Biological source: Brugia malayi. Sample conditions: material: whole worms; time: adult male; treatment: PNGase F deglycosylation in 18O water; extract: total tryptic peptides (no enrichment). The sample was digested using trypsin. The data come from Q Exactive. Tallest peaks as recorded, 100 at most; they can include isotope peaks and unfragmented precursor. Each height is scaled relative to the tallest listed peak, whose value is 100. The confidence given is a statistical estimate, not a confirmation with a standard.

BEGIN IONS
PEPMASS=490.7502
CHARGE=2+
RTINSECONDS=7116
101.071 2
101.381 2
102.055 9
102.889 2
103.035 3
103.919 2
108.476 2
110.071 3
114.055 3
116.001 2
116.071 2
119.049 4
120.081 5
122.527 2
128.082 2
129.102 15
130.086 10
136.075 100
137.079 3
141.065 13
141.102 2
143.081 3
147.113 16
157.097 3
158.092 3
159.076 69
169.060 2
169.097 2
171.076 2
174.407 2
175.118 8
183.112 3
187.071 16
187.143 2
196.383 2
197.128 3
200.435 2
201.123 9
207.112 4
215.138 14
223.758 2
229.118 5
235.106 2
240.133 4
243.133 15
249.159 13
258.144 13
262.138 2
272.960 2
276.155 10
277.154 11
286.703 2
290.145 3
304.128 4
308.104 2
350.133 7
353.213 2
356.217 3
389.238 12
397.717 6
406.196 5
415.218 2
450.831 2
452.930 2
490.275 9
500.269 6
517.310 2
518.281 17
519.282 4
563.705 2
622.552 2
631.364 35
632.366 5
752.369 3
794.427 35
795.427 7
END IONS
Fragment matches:
  102.06 imm. E
  129.10 y1-H2O
  130.09 y1-NH3
  136.08 imm. Y
  137.08 imm. Y M+1
  147.11 y1
  159.08 a2
  169.06 b2-H2O
  187.07 b2
  207.11 int. AY-CO
  215.14 int. LE-CO
  235.11 int. AY
  243.13 int. LE
  249.16 int. YL-CO
  258.14 y2-H2O
  276.16 y2
  277.15 int. YL
  350.13 b3
  356.22 int. LEL
  389.24 y3
  397.72 y6++
  406.20 int. YLE
  500.27 y4-H2O
  518.28 y4
  519.28 int. YLEL
  631.36 y5
  632.37 y5 M+1
  794.43 y6
  795.43 y6 M+1
Shortlist:
1. DAYLELEK (confidence 0.99)
Modifications: none | Chemical formula: C44H69N9O16 | Calculated mass: 979.4862 Da | Explained intensity: 76% | Bonds covered: 6 of 7 | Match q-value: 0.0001 | Residues the ladder does not order: D1-A2